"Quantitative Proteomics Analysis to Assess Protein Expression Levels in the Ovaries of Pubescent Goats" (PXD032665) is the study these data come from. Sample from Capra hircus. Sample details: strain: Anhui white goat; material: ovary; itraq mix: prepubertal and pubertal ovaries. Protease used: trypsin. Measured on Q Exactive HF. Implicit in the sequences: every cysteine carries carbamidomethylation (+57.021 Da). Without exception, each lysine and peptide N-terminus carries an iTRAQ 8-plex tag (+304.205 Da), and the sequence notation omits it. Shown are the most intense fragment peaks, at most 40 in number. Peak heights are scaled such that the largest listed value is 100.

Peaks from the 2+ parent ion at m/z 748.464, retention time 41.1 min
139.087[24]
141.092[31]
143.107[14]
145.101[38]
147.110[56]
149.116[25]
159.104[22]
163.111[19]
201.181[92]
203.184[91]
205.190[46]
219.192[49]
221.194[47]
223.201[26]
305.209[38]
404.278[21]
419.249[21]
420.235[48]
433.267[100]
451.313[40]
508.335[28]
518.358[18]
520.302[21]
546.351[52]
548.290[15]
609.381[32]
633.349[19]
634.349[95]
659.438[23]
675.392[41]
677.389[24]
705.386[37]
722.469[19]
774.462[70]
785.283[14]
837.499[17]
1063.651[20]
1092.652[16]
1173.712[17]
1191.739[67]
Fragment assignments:
y_1 +K	451.313
y_2 +G	508.335
y_3 +T	609.381
y_4 +I	722.469
y_5 +D	837.499
y_5²⁺	419.249
y_7 +LI	1063.651
b_1 +Q	433.267
b_2 +L	546.351
b_3 +I	659.438
b_4 +D	774.462
a_2	518.358
whole tag	305.209
Potential peptides: {"QLIDITGK": "99%"}
Modifications: only the fixed ones
Formula: C53[13C]14H118N16[15N]2O19
Theoretical neutral mass: 1494.9231 Da
Cleavages seen: 7 of 7
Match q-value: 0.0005
Neutral mass: 1494.913 Da
Order taken from the database: none